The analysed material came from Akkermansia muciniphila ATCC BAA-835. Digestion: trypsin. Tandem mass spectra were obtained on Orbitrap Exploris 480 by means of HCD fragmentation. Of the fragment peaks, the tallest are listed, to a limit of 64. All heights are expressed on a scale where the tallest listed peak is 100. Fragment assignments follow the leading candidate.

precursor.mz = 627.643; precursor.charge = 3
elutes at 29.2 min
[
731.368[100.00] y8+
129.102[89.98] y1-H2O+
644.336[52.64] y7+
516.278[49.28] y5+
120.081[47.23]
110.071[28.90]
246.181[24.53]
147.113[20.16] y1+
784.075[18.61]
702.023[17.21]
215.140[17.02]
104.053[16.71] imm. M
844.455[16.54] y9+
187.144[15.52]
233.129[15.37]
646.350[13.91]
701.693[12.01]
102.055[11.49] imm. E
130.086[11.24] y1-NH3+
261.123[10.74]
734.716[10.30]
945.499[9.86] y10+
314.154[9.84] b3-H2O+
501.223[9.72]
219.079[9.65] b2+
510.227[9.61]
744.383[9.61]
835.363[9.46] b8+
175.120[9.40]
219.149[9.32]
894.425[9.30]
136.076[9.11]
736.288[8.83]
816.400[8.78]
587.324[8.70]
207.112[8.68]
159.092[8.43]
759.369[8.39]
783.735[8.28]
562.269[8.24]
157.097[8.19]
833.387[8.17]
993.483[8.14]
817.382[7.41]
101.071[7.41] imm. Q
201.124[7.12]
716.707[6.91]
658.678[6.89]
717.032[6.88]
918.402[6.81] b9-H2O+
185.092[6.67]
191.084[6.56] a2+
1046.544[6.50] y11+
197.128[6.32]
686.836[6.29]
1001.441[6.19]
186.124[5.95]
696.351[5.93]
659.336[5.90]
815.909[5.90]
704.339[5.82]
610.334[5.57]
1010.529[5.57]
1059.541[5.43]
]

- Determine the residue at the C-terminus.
  Lysine, i.e. K.

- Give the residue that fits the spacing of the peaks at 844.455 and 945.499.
  The spacing of 101.044 matches threonine (T), whose residue mass is 101.048.

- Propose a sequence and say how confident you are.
  MSLMESGVTTISGAPSGQK
P(correct): 99%
Next best: none

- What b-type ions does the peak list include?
  b2 and b8.